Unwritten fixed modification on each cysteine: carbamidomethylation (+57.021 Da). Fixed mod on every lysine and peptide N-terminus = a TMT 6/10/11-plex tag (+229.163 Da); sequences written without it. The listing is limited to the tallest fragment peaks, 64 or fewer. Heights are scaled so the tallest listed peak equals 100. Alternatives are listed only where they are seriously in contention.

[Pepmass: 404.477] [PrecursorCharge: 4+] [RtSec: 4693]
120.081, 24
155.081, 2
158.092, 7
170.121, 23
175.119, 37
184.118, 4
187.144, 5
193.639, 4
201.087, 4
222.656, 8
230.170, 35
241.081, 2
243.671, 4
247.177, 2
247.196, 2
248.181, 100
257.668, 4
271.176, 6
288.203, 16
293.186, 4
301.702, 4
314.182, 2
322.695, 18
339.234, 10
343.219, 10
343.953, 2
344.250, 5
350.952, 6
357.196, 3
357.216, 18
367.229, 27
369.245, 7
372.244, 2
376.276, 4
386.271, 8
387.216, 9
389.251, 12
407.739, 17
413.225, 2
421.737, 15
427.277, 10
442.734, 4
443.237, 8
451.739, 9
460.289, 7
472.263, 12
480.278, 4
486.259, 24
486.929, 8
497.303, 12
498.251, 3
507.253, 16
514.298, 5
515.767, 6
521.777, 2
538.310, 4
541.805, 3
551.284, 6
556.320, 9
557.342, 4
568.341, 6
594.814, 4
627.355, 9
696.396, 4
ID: RQAQEEAERLR [almost certain, 99%]
Chemical formula: C63[13C]4H116N23[15N]O22 | Intensity explained: 49% | Bond coverage: 10 of 10 | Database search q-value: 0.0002 | Species: Homo sapiens | Observed mass: 1613.879 Da
Ions assigned: 158.092 is y1-17; 175.119 is y1; 193.639 is b1^2; 201.087 is int EA; 222.656 is y3^2; 230.170 is cleaved tag; 257.668 is b2^2; 271.176 is y2-17; 288.203 is y2; 293.186 is b3^2; 314.182 is y5-17^2; 322.695 is y5^2; 357.216 is b4^2; 386.271 is b1; 387.216 is y6^2; 413.225 is b5-17^2; 421.737 is b5^2; 427.277 is y3-17; 442.734 is y7-18^2; 443.237 is b9^3; 451.739 is y7^2; 486.259 is b6^2; 497.303 is b2-17; 507.253 is y8-17^2; 515.767 is y8^2; 521.777 is b7^2; 551.284 is y9^2; 556.320 is y4-17; 568.341 is b3-17; 627.355 is y5-17; 696.396 is b4-17

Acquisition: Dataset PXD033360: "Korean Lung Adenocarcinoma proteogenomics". This one is from Homo sapiens. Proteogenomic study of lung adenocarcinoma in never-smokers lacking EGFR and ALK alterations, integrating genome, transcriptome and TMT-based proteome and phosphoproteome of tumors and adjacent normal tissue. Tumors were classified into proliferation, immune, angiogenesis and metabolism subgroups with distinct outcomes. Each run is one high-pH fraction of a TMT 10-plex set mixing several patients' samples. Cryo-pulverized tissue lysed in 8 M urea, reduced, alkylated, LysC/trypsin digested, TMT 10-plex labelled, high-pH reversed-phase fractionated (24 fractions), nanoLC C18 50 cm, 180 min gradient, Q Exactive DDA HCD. The proteins had been digested by trypsin. Precursors were fragmented using HCD; instrument: Q Exactive.